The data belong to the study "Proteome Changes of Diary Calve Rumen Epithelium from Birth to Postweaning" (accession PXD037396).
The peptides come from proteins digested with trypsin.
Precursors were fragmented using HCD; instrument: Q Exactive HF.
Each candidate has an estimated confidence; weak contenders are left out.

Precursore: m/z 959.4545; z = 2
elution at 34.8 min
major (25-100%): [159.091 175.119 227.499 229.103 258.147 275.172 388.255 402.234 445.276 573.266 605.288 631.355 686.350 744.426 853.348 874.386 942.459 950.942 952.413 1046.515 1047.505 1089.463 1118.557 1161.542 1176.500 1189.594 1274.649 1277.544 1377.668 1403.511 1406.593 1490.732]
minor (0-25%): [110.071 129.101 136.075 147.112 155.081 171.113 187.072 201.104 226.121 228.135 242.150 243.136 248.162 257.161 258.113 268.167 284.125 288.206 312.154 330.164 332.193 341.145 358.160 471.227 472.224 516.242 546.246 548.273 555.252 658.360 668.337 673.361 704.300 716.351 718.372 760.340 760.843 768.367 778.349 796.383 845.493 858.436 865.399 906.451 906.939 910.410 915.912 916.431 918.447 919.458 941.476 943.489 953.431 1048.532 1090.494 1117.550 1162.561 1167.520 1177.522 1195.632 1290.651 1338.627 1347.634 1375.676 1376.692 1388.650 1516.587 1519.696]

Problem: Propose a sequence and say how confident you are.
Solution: VAPMLETSHVFC[+57.0215]C[+57.0215]PNR
Confidence: fairly confident, 90%

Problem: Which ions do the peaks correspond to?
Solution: 110.071 Imm-H | 171.113 b2 | 175.119 y1 | 268.167 b3 | 471.227 internal PMLE | 546.246 y4 | 760.340 y12++ | 760.843 y12++ isotope | 853.348 y6 | 865.399 y14-H2O++ | 874.386 y14++ | 950.942 precursor-NH3++ | 952.413 y7 | 1089.463 y8 | 1176.500 y9 | 1277.544 y10 | 1406.593 y11 | 1519.696 y12

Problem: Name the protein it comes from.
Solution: Elongator complex protein 2 (ELP2, E1BEP7), residues 2 to 17.

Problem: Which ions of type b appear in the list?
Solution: b2 and b3.

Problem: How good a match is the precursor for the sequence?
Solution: The m/z should be 959.4420 in theory, so the error is +13.0 ppm.

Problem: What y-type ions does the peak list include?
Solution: y1, y4, y6, y7, y8, y9, y10, y11, y12 and y14.